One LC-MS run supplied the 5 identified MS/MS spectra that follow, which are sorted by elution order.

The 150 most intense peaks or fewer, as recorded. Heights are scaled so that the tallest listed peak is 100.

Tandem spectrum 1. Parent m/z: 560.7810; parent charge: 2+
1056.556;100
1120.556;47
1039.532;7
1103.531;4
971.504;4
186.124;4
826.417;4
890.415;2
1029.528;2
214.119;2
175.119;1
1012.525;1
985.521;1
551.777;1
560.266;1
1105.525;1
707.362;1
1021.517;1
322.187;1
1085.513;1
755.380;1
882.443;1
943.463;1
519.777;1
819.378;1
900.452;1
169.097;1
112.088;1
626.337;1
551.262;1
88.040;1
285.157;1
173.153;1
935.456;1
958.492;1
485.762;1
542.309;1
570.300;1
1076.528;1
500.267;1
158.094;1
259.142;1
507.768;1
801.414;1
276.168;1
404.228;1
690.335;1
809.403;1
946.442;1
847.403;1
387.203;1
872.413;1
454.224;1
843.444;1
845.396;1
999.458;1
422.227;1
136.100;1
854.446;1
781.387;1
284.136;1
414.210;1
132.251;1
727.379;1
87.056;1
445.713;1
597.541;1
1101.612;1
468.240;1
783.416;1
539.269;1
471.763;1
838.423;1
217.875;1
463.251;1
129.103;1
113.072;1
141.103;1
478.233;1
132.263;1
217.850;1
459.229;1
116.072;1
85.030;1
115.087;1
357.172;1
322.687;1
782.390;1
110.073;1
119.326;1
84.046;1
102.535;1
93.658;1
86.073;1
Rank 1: NVAERM[Oxidation]QTR 90%
Organism: Homo sapiens; Neutral mass: 1119.547 Da
Labelled peaks: precursor (1120.556); a2 (186.124); y7-NH3 (890.415); b2 (214.119); y1 (175.119); precursor-H2O++ (551.777); y5 (707.362); b8-CH4SO (882.443); y6-NH3 (819.378); R-NH3 immonium (112.088); y4 (551.262); b3 (285.157); a5 (542.309); b5 (570.300); y1-NH3 (158.094); y2-NH3 (259.142); y2 (276.168); y3 (404.228); y5-NH3 (690.335); b8 (946.442); y3-NH3 (387.203); y7++ (454.224); y7-CH4SO (843.444); b7 (845.396); y7-CH4SO++ (422.227); a1 (87.056); y7-NH3++ (445.713)

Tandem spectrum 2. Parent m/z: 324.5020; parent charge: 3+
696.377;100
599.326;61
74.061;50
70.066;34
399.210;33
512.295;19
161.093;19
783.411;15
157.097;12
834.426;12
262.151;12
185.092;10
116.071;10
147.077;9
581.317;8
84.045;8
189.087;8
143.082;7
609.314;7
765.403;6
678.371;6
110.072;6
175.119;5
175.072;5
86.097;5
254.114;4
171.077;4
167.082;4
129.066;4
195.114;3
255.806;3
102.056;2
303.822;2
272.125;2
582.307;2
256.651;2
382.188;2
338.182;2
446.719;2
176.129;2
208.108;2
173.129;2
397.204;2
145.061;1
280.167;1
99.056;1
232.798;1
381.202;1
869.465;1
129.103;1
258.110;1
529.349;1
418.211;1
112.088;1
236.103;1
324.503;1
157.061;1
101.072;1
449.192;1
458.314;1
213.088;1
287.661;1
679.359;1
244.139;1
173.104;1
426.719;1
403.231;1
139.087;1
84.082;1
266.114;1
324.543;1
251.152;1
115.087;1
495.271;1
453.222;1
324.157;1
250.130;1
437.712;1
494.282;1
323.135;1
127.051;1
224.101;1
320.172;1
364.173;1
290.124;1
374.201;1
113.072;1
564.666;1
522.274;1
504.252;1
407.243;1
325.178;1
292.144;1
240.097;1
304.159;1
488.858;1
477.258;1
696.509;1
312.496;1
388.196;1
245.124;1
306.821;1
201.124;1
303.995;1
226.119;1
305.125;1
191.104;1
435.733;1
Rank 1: TSSPSLHSR 99%
Organism: Homo sapiens; Neutral mass: 970.484 Da
Labelled peaks: y6 (696.377); y5 (599.326); a1 (74.061); P immonium (70.066); y3 (399.210); y4 (512.295); a2 (161.093); y7 (783.411); SP-CO internal (157.097); y2 (262.151); SP internal (185.092); SS-CO internal (147.077); y5-H2O (581.317); b2 (189.087); y7-H2O (765.403); y6-H2O (678.371); H immonium (110.072); y1 (175.119); SS internal (175.072); L/I immonium (86.097); SSP-H2O internal (254.114); b2-H2O (171.077); SP-H2O internal (167.082); SSP internal (272.125); y4++ (256.651); y3-NH3 (382.188); SLH internal (338.182); SL-CO internal (173.129); y6+++ (232.798); y3-H2O (381.202); b3-H2O (258.110); R-NH3 immonium (112.088); precursor+++ (324.503); SS-H2O internal (157.061); y6-NH3 (679.359); y2-H2O (244.139); y8-H2O++ (426.719); LH internal (251.152); y4-NH3 (495.271); y4-H2O (494.282); SLH-H2O internal (320.172); y2-NH3 (245.124); SL internal (201.124); y3-H2O++ (191.104)

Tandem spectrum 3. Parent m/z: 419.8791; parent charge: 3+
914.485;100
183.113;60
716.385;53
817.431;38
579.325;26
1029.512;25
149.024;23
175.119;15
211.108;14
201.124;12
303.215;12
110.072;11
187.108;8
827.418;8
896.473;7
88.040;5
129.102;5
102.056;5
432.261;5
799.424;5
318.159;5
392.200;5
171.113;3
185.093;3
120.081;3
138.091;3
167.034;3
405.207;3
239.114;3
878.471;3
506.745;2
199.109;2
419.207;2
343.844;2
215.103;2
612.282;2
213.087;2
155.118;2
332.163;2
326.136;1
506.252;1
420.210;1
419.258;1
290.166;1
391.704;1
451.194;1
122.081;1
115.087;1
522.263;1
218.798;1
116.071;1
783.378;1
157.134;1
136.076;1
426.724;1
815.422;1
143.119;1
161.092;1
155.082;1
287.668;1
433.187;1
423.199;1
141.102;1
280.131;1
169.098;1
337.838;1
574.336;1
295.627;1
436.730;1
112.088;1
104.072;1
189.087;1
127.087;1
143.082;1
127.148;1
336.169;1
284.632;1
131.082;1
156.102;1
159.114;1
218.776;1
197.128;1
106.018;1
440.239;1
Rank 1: EVDPTHFEKR 99%
Organism: Homo sapiens; Neutral mass: 1256.615 Da
Labelled peaks: y7 (914.485); y5 (716.385); y6 (817.431); y4 (579.325); y8 (1029.512); y1 (175.119); b2-H2O (211.108); a2 (201.124); y2 (303.215); H immonium (110.072); VD-CO internal (187.108); y7-H2O (896.473); D immonium (88.040); a1 (102.056); y3 (432.261); y6-H2O (799.424); PTH-H2O internal (318.159); PT-CO internal (171.113); DP-CO internal (185.093); F immonium (120.081); TH internal (239.114); y8-NH3++ (506.745); PT internal (199.109); y8+++ (343.844); VD internal (215.103); PTHFE internal (612.282); DP internal (213.087); b3-H2O (326.136); y8-H2O++ (506.252); y4++ (290.166); DPTH internal (451.194); R-NH3 immonium (112.088); PTH internal (336.169)

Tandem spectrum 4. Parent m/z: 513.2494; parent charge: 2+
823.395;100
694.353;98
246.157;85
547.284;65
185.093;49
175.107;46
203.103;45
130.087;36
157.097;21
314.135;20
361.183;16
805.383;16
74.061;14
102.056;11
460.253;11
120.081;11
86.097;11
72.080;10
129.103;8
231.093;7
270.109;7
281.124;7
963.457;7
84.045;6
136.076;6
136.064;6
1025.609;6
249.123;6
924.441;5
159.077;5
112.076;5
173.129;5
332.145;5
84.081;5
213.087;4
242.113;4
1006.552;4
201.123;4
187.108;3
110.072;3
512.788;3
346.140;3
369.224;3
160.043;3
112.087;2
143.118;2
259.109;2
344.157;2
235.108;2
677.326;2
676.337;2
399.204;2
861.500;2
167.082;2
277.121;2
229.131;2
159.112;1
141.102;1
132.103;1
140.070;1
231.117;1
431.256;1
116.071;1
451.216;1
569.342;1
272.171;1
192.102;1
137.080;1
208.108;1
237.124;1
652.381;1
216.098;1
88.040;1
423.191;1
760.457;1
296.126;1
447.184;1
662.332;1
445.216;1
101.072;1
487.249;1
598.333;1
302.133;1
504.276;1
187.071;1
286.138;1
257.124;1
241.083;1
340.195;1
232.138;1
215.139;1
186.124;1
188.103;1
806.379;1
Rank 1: TTEFSVDAR 99%
Organism: Homo sapiens; Neutral mass: 1024.484 Da
Labelled peaks: y7 (823.395); y6 (694.353); y2 (246.157); y5 (547.284); b2-H2O (185.093); a2 (175.107); b2 (203.103); b3-H2O (314.135); y3 (361.183); y7-H2O (805.383); a1 (74.061); E immonium (102.056); y4 (460.253); F immonium (120.081); V immonium (72.080); E-H2O immonium (84.045); EF-CO internal (249.123); y8 (924.441); DA-CO internal (159.077); b3 (332.145); SV internal (187.108); R-NH3 immonium (112.087); EF-H2O internal (259.109); y3-NH3 (344.157); FS internal (235.108); y6-NH3 (677.326); y6-H2O (676.337); EF internal (277.121); y2-NH3 (229.131); SV-CO internal (159.112); D immonium (88.040); SVD internal (302.133); DA internal (187.071); VDA internal (286.138); y7-H2O iso1 (806.379)

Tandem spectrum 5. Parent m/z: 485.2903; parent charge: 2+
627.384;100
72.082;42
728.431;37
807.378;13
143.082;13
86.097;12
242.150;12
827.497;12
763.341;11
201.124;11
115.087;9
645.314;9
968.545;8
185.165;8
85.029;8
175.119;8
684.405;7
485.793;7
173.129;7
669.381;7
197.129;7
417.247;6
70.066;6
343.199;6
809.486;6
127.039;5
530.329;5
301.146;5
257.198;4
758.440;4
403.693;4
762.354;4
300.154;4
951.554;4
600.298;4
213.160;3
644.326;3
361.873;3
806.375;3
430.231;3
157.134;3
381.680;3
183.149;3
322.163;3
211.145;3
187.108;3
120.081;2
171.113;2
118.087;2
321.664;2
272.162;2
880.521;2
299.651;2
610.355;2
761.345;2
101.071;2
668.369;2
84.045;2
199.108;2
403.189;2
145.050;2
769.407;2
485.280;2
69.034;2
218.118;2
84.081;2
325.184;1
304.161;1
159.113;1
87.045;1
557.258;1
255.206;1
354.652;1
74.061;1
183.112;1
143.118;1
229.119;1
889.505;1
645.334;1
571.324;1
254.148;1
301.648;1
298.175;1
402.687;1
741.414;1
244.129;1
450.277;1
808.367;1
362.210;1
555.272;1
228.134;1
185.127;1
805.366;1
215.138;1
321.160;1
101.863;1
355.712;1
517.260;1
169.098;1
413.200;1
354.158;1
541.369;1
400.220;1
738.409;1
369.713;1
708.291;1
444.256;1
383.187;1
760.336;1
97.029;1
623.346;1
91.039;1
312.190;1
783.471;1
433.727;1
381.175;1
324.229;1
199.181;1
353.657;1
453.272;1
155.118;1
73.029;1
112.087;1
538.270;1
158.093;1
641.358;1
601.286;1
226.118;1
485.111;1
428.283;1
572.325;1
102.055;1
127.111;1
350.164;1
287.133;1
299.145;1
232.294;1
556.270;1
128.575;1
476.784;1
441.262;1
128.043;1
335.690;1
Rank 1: AAVTPIIER 99%
Organism: Homo sapiens; Neutral mass: 968.566 Da
Labelled peaks: y5 (627.384); V immonium (72.082); y6 (728.431); b2 (143.082); L/I immonium (86.097); b3 (242.150); y7 (827.497); VT internal (201.124); a2 (115.087); y1 (175.119); VT-CO internal (173.129); y3 (417.247); P immonium (70.066); b4 (343.199); y7-H2O (809.486); y4 (530.329); PI-CO internal (183.149); PI internal (211.145); AV internal (171.113); AVT internal (272.162); y8-H2O (880.521); y5-NH3 (610.355); E-H2O immonium (84.045); TP internal (199.108); b4-H2O (325.184); y2 (304.161); T immonium (74.061); VT-H2O internal (183.112); AV-CO internal (143.118); AVT-H2O internal (254.148); VTP internal (298.175); y6-H2O++ (355.712); y3-NH3 (400.220); TPI internal (312.190); PII internal (324.229); PIIE internal (453.272); R-NH3 immonium (112.087); y1-NH3 (158.093); E immonium (102.055); y2-NH3 (287.133); y8-NH3++ (441.262)

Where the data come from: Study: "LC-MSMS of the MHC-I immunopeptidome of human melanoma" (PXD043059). The sample is from Homo sapiens. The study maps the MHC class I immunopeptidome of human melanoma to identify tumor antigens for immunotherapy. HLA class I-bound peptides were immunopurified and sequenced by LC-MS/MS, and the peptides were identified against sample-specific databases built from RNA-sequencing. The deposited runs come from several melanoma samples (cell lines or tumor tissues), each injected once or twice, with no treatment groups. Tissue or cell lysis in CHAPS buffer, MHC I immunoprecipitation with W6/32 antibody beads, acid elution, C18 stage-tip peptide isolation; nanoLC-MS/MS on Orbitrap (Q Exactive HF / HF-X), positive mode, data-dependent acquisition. Conditions of this sample: extract: MHC class I immunoprecipitated peptides. Keep in mind that nobody digested this sample with a protease before measuring it.